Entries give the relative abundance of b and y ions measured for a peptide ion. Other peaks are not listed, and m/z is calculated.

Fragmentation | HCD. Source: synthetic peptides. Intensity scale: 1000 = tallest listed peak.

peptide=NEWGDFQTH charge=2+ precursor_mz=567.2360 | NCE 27
```text
156.077: 310 y1
244.093: 580 b2
257.124: 170 y2
385.183: 50 y3
430.172: 230 b3
445.693: 100 y7^2
487.194: 40 b4
532.251: 180 y4
647.278: 140 y5
704.300: 970 y6
890.379: 1000 y7
1019.422: 10 y8
```

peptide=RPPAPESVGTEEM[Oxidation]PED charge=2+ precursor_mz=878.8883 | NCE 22
```text
254.161: 30 b2
360.140: 1000 y3
422.251: 80 b4
507.176: 90 y4
625.804: 50 b12^2
636.218: 30 y5
648.346: 30 b6
699.322: 170 b13^2
735.378: 20 b7
747.848: 30 b14^2
765.261: 10 y6
812.370: 210 b15^2
834.447: 90 b8
891.468: 20 b9
923.330: 40 y8
992.516: 30 b10
1109.430: 10 y10
1121.559: 50 b11
1250.601: 70 b12
1335.526: 30 y12
1397.637: 450 b13
```

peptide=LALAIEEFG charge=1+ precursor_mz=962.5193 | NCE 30
```text
185.128: 340 b2
223.108: 110 y2
298.213: 730 b3
352.150: 30 y3
369.250: 1000 b4
481.193: 20 y4
482.334: 120 b5
594.277: 20 y5
611.376: 90 b6
740.419: 50 b7
```

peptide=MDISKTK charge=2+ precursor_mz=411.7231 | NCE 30
```text
147.113: 110 y1
247.075: 500 b2
248.160: 200 y2
288.689: 40 y5^2
346.203: 50 y6^2
360.159: 20 b3
376.255: 110 y3
463.287: 540 y4
576.372: 600 y5
691.398: 1000 y6
```

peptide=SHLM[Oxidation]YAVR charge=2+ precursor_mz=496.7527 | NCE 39
```text
175.119: 190 y1
225.098: 1000 b2
274.187: 20 y2
338.182: 190 b3
345.224: 50 y3
453.237: 60 y7^2
485.218: 20 b4
508.288: 150 y4
648.281: 10 b5
655.323: 100 y5
768.407: 110 y6
```

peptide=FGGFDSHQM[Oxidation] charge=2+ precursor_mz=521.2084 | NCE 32
```text
166.053: 560 y1
205.097: 660 b2
262.119: 370 b3
294.112: 190 y2
390.653: 50 y6^2
431.171: 230 y3
518.203: 420 y4
633.230: 530 y5
780.298: 150 y6
837.320: 410 y7
894.341: 1000 y8
```

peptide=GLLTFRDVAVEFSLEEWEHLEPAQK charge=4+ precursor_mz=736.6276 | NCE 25
```text
147.113: 29 y1
171.113: 188 b2
284.197: 87 b3
385.245: 43 b4
402.224: 29 b7^2
443.261: 232 y4
451.758: 29 b8^2
487.277: 174 b9^2
536.811: 174 b10^2
569.288: 72 y9^2
572.304: 29 y5
581.618: 116 y14^3
601.332: 203 b11^2
633.809: 101 y10^2
657.655: 72 y16^3
674.867: 29 b12^2
698.331: 377 y11^2
718.383: 101 b13^2
754.873: 391 y12^2
798.389: 725 y13^2
803.441: 72 b7
804.733: 29 y20^3
853.755: 130 y21^3
871.923: 1000 y14^2
887.438: 449 y22^3
902.509: 145 b8
925.133: 406 y23^3
936.444: 739 y15^2
973.547: 507 b9
985.978: 203 y16^2
1021.497: 145 y17^2
1072.615: 246 b10
1201.658: 188 b11
```